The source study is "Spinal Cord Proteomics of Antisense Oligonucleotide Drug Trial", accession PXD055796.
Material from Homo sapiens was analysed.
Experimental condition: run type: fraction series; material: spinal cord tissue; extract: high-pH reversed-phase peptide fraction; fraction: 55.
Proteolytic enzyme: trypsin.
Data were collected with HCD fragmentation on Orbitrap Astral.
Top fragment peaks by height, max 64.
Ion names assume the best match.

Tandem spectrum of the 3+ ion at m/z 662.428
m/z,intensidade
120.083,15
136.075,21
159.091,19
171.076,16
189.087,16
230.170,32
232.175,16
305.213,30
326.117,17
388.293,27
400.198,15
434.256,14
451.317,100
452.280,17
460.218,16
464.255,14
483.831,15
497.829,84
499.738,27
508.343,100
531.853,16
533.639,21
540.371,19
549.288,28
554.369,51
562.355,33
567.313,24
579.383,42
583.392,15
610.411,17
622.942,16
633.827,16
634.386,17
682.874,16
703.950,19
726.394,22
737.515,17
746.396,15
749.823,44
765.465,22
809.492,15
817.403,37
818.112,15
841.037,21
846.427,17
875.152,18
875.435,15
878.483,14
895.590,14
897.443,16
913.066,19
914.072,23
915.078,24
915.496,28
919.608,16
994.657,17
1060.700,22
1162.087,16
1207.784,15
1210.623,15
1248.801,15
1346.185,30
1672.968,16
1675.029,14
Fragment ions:
451.32  y1 +K(tmtpro)
579.38  y2 +Q
765.47  y3 +W
737.52  b1 +(tmtpro)-K(tmtpro)
895.59  b3 +GT
994.66  b4 +V
497.83  b4(2+)
554.37  b5(2+) +L
703.95  b7(2+) +IW
562.36  y2-NH3
159.09  Imm-W
305.21  tag ion
Proposed sequence: (tmtpro)-K(tmtpro)GTVLIWQK(tmtpro) (almost certain, 99%)
Molecular formula: C75[13C]21H160N16[15N]6O21
Intensity explained: 29%
Bonds covered: 7 of 8
Protein match: Probable tRNA(His) guanylyltransferase (THG1L, Q9NWX6)
Protein positions: 237-245
Protein's organism: Homo sapiens
Neutral mass: 1984.262 Da
Residues the ladder does not order: G2-T3